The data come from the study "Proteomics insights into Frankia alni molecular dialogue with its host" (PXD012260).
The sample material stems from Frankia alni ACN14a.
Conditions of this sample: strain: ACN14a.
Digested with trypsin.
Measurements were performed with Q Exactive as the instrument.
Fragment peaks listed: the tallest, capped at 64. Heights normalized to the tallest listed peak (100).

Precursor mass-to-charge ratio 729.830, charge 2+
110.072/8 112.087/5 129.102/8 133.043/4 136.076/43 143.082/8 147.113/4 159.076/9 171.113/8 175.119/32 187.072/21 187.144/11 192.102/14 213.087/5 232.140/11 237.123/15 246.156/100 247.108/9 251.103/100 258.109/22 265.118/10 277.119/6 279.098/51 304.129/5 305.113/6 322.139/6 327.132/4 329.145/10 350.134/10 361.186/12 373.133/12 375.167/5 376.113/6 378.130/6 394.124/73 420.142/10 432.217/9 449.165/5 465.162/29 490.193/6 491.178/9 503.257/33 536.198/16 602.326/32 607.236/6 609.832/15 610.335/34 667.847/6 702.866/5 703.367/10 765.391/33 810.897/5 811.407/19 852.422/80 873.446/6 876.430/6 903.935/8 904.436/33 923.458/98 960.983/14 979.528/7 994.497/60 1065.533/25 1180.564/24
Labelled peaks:
y1 +R: 175.119
y2 +A: 246.156
y3 +D: 361.186
y4 +A: 432.217
y5 +A: 503.257
y6 +V: 602.326
y7 +Y: 765.391
y8 +S: 852.422
y9 +A: 923.458
y10 +A: 994.497
y11 +A: 1065.533
y12 +D: 1180.564
b2 +DY: 279.098
b3 +D: 394.124
b4 +A: 465.162
b5 +A: 536.198
b6 +A: 607.236
b3-H2O: 376.113
a2: 251.103
internal-AA: 143.082
internal-AS: 159.076
internal-VA: 171.113
internal-DA: 187.072
internal-DAA: 258.109
internal-ASY-H2O: 304.129
internal-ASY: 322.139
internal-DAAA: 329.145
internal-YDA: 350.134
imm. R-NH3: 112.087
imm. Y: 136.076
Possible sequences:
1. DYDAAASYVAADAR	99%
Modifications: none | Formula: C62H91N17O24 | Calculated monoisotopic mass: 1457.6423 Da | Explained intensity: 74% | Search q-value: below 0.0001 | Precursor neutral mass: 1457.645 Da